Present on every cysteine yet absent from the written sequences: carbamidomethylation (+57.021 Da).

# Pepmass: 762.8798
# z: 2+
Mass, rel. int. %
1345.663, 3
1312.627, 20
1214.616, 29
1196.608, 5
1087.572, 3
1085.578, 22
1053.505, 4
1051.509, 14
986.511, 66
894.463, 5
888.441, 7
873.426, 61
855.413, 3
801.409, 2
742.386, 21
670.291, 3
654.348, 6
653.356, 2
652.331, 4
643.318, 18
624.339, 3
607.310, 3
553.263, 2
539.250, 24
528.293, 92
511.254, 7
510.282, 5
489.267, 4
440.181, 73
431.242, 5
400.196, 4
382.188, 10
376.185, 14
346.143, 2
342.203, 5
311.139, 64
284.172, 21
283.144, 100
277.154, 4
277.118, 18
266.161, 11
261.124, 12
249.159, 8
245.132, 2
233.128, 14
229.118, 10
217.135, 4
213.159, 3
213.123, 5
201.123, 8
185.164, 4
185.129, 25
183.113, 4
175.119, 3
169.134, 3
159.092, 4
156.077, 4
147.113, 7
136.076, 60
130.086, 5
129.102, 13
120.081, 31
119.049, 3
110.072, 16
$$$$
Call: YFEVIMVDPFHK, 0.99
Chemical formula: C74H105N15O18S; Precursor error: -2.1 ppm; Share of listed intensity explained: 84%; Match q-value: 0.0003; Source protein: Ribosomal protein L15 (NEMVEDRAFT_v1g194235, A7SWD4); Location: 129-140; Organism: Nematostella vectensis; Residues the ladder does not order: Y1-F2
Explained peaks: y1 (147.11), y2 (284.17), y3 (431.24), y4 (528.29), y5 (643.32), y6 (742.39), y7 (873.43), y8 (986.51), y9 (1085.58), y10 (1214.62), b2 (311.14), b3 (440.18), b4 (539.25), b5 (652.33), y1-H2O (129.10), y1-NH3 (130.09), y2-H2O (266.16), y4-H2O (510.28), y7-H2O (855.41), y10-H2O (1196.61), a2 (283.14), a4 (511.25), a5 (624.34), int VI-CO (185.16), int EV-CO (201.12), int VI (213.16), int IM-CO (217.14), int EV (229.12), int IM (245.13), int FE (277.12), int EVI (342.20), int MVD (346.14), int FEV (376.19), int PFH (382.19), int FEVI (489.27), imm H (110.07), imm F (120.08), imm Y (136.08)

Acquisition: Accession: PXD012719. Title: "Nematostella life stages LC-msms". Source organism: Nematostella vectensis. Proteins were subjected to digestion with trypsin. Note that the instrument was Q Exactive. Multiply charged fragments may be listed at their singly charged m/z, since the data were charge-deconvoluted.